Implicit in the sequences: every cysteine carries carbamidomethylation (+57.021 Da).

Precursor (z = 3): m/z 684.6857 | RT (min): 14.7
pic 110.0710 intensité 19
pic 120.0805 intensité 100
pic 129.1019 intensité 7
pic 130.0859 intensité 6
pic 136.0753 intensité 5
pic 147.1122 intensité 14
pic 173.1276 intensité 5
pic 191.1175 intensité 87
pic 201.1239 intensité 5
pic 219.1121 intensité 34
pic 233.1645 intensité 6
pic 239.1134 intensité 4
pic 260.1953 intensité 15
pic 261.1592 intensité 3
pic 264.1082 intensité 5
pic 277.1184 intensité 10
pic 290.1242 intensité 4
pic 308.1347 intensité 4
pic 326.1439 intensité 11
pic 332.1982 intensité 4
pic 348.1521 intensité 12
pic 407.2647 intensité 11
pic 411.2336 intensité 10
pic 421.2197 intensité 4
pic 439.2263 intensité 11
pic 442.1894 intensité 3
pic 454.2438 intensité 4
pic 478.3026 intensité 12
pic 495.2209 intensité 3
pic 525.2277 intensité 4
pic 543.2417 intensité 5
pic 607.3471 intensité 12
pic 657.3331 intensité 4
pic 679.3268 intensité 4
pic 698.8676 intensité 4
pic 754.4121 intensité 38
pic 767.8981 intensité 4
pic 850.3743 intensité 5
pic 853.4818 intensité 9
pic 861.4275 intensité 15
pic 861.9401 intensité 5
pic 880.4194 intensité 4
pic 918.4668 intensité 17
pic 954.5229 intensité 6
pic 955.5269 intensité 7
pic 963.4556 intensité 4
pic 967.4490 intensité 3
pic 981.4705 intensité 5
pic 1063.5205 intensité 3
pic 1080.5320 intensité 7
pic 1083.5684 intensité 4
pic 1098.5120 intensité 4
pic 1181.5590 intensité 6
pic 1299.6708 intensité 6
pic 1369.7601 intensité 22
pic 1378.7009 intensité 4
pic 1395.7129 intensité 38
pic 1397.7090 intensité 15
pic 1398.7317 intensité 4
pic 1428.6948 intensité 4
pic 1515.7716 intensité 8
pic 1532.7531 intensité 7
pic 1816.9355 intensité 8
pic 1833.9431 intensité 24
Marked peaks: y(1) 147.1122, y(2) 260.1953, y(3) 407.2647, y(4) 478.3026, y(5) 607.3471, y(6) 754.4121, y(7) 853.4818, y(8) 954.5229, y(9) 1083.5684, y(12) 1395.7129, y(13) 1532.7531, y(16) 1833.9431, b(2) 219.1121, b(3) 332.1982, b(6) 657.3331, b(10) 1098.5120, y(1)-H2O 129.1019, y(1)-NH3 130.0859, y(12)-NH3 1378.7009, y(16)-NH3 1816.9355, b(11)-H2O 1181.5590, b(13)-NH3 1428.6948, a(2) 191.1175, internal LS-CO 173.1276, internal LS 201.1239, internal FL-CO 233.1645, internal TH 239.1134, internal FL 261.1592, internal FE 277.1184, internal STH-H2O 308.1347, internal STH 326.1439, internal FEA 348.1521, internal LSTH 439.2263, internal PNTE 442.1894, internal FEAF 495.2209, internal PNTET 543.2417, Imm-H 110.0710, Imm-F 120.0805
Possible sequences:
1. AFLSTHPNTETVFEAFLK | almost certain, 99%
Modified residues: none
Calculated mass: 2051.0364 Da
Precursor error: -0.5 ppm
Matched intensity: 76%
Bonds covered: 13 of 17
Observed mass: 2051.035 Da
Stretches of unproven order: A1-F2, S4-T5, P7-T9

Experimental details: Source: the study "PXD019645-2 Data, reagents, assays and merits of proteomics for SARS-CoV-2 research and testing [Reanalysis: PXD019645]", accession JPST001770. Enzyme: trypsin. Acquisition instrument: Orbitrap Fusion Lumos.